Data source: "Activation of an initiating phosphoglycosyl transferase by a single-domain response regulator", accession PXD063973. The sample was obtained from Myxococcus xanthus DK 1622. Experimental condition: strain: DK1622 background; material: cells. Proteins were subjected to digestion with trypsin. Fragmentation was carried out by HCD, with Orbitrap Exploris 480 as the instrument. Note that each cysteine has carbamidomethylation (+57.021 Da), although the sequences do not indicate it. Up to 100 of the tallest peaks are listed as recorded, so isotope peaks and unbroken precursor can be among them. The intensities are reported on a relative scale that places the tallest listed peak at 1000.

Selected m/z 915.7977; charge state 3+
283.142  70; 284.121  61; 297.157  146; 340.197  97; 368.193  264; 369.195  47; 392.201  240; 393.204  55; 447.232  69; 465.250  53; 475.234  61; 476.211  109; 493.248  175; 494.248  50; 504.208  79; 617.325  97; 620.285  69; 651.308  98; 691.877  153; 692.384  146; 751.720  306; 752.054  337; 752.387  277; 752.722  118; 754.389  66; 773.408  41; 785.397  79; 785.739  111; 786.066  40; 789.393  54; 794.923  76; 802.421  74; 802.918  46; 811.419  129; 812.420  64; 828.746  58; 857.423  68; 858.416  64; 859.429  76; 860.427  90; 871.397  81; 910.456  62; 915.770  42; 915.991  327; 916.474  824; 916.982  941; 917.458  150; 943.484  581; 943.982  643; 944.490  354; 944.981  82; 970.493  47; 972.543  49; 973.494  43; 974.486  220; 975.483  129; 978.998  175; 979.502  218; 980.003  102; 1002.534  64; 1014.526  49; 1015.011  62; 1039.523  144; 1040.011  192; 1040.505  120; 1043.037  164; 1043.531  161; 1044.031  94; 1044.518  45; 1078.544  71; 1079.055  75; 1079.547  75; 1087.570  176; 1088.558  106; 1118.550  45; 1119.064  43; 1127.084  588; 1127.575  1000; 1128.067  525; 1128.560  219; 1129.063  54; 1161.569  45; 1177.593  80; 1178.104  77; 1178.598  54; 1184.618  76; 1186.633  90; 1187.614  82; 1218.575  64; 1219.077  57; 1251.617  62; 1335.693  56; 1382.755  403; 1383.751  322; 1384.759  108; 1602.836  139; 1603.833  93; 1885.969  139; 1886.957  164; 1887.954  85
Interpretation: MLFTPAGAAPADGYPVVIYGHGLTGNR
ID confidence: high, 99%
Alternative assignments: none close
Molecular formula: C125H189N33O35S
Precursor error: -1.2 ppm
Bond coverage: 18 of 26
From protein: Lipoprotein (MXAN_7039, Q1CWS1)
Measured neutral mass: 2744.371 Da
Residues whose order the peaks leave open: M1-F3, P10-A11, P15-V16, G22-L23, T24-R27
Ion assignments: 297.157 = int(PAGA), 368.193 = int(PAGAA), 369.195 = int(PAGAA) M+1, 392.201 = b3, 393.204 = b3 M+1, 447.232 = y4, 465.250 = a4, 475.234 = b4-H2O, 493.248 = b4, 494.248 = b4 M+1, 504.208 = int(PADGY), 617.325 = y6, 691.877 = y13^2, 692.384 = y13^2 M+1, 754.389 = y7, 773.408 = y14^2, 785.397 = y24^3, 789.393 = b8, 811.419 = y8, 812.420 = y8 M+1, 859.429 = y16^2, 860.427 = b9, 943.484 = y18^2, 943.982 = y18^2 M+1, 944.490 = y18^2 M+2, 970.493 = y19-NH3^2, 974.486 = y9, 975.483 = y9 M+1, 978.998 = y19^2, 979.502 = y19^2 M+1, 980.003 = y19^2 M+2, 1014.526 = y20^2, 1043.037 = y21^2, 1043.531 = y21^2 M+1, 1044.031 = y21^2 M+2, 1078.544 = y22^2, 1079.055 = y22^2 M+1, 1087.570 = y10, 1118.550 = y23-NH3^2, 1127.084 = y23^2, 1177.593 = y24^2, 1178.104 = y24^2 M+1, 1178.598 = y24^2 M+2, 1186.633 = y11, 1382.755 = y13, 1383.751 = y13 M+1, 1384.759 = y13 M+2, 1602.836 = y15, 1603.833 = y15 M+1, 1885.969 = y18, 1886.957 = y18 M+1, 1887.954 = y18 M+2